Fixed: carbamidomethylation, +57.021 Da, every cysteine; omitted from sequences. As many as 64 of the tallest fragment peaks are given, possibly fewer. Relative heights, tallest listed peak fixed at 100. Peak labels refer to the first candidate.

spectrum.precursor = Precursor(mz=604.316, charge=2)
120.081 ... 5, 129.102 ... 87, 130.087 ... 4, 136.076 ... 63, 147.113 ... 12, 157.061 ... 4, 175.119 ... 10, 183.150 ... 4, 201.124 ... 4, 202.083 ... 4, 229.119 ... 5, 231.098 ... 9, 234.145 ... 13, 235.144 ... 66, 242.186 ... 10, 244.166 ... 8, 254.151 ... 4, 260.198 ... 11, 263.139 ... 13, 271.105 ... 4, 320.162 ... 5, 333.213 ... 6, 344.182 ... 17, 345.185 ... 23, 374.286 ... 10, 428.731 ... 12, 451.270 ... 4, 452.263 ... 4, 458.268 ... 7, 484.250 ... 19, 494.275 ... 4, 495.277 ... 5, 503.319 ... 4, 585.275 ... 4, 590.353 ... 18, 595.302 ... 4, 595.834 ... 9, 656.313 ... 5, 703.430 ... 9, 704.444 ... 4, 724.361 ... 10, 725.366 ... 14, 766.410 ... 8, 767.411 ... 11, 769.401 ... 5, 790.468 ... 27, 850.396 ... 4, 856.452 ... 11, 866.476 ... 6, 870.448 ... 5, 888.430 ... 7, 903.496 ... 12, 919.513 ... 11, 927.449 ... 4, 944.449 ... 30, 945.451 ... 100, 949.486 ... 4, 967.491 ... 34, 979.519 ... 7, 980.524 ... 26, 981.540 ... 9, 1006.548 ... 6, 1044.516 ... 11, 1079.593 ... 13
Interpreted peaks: 147.113: y1, 234.145: y2, 333.213: y3, 503.319: y5, 590.353: y6, 703.430: y7, 790.468: y8, 919.513: y9, 1006.548: y10, 202.083: b3, 129.102: y1-H2O, 130.087: y1-NH3, 271.105: b4-H2O, 595.302: precursor-H2O++
ID: GGSSESISGLVSK
P(correct): 90%
Formula: C49H86N14O21; Calculated mass: 1206.6092 Da; Matched intensity: 24%; Cleavages seen: 9 of 12; Observed mass: 1206.617 Da; Order not shown by the fragments: G1-S3, G9-L10
Likely co-fragmented peptide: YVGYTEYGVR/2 at m/z 603.79, with 175.119: y1, 263.139: b2, 320.162: b3, 494.275: y4, 724.361: y6, 944.449: y8

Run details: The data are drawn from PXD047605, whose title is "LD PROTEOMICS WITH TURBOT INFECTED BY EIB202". Species of origin: Scophthalmus maximus. Sample conditions: material: liver lipid droplets; time: 48 hours post-injection; treatment: PBS injection (control). The digestion used trypsin. Instrument: Q Exactive HF; fragmentation: HCD.